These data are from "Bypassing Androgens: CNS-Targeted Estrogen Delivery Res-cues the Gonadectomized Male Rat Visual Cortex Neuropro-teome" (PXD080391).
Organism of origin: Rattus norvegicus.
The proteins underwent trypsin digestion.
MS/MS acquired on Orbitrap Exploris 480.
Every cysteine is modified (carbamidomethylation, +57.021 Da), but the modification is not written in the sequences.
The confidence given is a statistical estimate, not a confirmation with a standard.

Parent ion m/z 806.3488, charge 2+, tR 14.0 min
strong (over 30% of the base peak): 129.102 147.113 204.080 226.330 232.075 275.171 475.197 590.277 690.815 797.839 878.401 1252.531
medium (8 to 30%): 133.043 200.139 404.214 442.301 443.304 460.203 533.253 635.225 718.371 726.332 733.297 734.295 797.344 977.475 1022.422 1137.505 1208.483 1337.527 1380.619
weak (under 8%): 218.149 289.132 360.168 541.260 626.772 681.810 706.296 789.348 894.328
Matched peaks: y1 +K at 147.113 | y2 +A at 218.149 | y3 +G at 275.171 | y4 +E at 404.214 | y5 +E at 533.253 | y6 +G at 590.277 | y7 +K at 718.371 | y8 +C at 878.401 | y9 +V at 977.475 | y10 +C at 1137.505 | y11 +D at 1252.531 | y11++ at 626.772 | y12 +K at 1380.619 | y12++ at 690.815 | y13++ +A at 726.332 | b2 +CA at 232.075 | b3 +K at 360.168 | b4 +D at 475.197 | b5 +C at 635.225 | b6 +V at 734.295 | b7 +C at 894.328 | b8 +K at 1022.422 | b10 +GE at 1208.483 | b11 +E at 1337.527 | b13++ +GA at 733.297 | y1-H2O at 129.102 | y2-H2O at 200.139 | y12-H2O++ at 681.810 | a1 at 133.043 | a2 at 204.080 | a6 at 706.296 | prec-H2O++ at 797.344 | prec-NH3++ at 797.839 | internal CK at 289.132
First choice: CAKDCVCKGEEGAK (firm)
Modified residues: only the fixed ones | Formula: C62H106N20O24S3 | Calculated mass: 1610.6851 Da | Precursor mass error: -1.3 ppm | Explained intensity: 83% | Bonds covered: 13 of 13 | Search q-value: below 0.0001 | Taxon: Rattus norvegicus | Observed mass: 1610.683 Da | Order taken from the database: none